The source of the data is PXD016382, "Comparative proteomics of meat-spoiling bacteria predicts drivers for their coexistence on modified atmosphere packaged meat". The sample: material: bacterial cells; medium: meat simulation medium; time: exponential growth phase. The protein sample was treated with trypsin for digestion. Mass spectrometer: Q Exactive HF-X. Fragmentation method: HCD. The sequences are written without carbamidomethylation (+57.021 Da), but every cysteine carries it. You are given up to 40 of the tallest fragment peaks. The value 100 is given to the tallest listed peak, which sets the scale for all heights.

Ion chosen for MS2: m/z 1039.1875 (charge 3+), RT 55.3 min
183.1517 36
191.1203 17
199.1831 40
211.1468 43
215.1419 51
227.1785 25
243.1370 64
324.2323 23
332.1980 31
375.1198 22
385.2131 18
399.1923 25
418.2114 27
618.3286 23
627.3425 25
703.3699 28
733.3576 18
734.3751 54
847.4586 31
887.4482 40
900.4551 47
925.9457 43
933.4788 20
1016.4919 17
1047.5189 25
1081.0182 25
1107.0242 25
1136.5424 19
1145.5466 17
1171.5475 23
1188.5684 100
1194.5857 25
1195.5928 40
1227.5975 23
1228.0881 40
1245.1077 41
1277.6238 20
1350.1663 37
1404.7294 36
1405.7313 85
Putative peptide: LESSPIISQEEEPEESFSHLIGSNESLK
Match confidence: 0.90
PTMs: none
Monoisotopic mass: 3114.4881 Da
Precursor error: +16.9 ppm
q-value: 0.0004
Protein: Sigma 54-interacting transcriptional regulator (RAK27_08320, A0AAW9JYE9)
Location: 43-70
Protein's organism: Carnobacterium maltaromaticum
Precursor neutral mass: 3114.541 Da
Order not fixed by the main ion series: L1-E2, P5-I6, S8-Q9, P13-L20, G22-K28
Matched peaks:
734.3751: y7+
847.4586: y8+
887.4482: y16++
1016.4919: y18++
1081.0182: y19++
1188.5684: y21++
1245.1077: y22++
1350.1663: y24++
243.1370: b2+
627.3425: b6+
1136.5424: y20-NH3++
399.1923: b4-H2O+
1195.5928: b11-H2O+
215.1419: a2+
183.1517: internal PI-CO
199.1831: internal II-CO
211.1468: internal PI
227.1785: internal II
324.2323: internal PII
385.2131: internal SSPI